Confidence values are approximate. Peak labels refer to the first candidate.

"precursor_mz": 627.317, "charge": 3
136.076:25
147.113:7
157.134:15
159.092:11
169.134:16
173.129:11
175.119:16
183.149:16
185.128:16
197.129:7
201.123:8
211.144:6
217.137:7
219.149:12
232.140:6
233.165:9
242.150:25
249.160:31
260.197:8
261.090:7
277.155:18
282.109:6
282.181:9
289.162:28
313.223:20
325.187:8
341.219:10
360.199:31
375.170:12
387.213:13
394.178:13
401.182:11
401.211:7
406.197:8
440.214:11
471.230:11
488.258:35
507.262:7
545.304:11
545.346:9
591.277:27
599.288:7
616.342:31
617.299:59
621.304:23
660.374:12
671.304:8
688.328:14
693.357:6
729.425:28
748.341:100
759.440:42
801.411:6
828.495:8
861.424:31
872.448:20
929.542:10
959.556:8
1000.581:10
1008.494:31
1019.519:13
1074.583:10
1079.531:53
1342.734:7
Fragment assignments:
m/z 136.076: Imm-Y
m/z 157.134: internal IA-CO
m/z 175.119: y1
m/z 183.149: internal PI-CO
m/z 185.128: internal IA
m/z 211.144: internal PI
m/z 232.140: y2
m/z 249.160: a2
m/z 261.090: internal ME
m/z 277.155: b2
m/z 282.181: internal PIA
m/z 289.162: y3
m/z 325.187: internal NPI
m/z 360.199: y4
m/z 406.197: b3
m/z 471.230: y5-NH3
m/z 488.258: y5
m/z 591.277: b5
m/z 599.288: y6-H2O
m/z 617.299: y6
m/z 671.304: b6-NH3
m/z 688.328: b6
m/z 693.357: y13-H2O++
m/z 748.341: y7
m/z 801.411: b7
m/z 861.424: y8
m/z 872.448: b8
m/z 1008.494: y9
m/z 1019.519: b9
m/z 1079.531: y10
Matches:
1) LYEANPIAFLMEQAGGR (confidence 0.99)
Modifications: none | Chemical formula: C84H130N22O25S | Theoretical neutral mass: 1878.9298 Da | Matched intensity: 60% | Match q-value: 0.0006 | Cleavage: one end was not made by the enzyme

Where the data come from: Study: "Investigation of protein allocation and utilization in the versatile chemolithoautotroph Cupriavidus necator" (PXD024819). Taxon: Cupriavidus necator H16. Sample details: strain: H16 (DSM 428); genome: GCA_000009285.2; material: whole cells; setting: chemostat steady state; medium: minimal medium, ammonium limitation (fructose carbon source); dilution rate: 0.20 per hour. Peptides were produced with trypsin as the protease. Instrument: Q Exactive HF (fragmentation by HCD).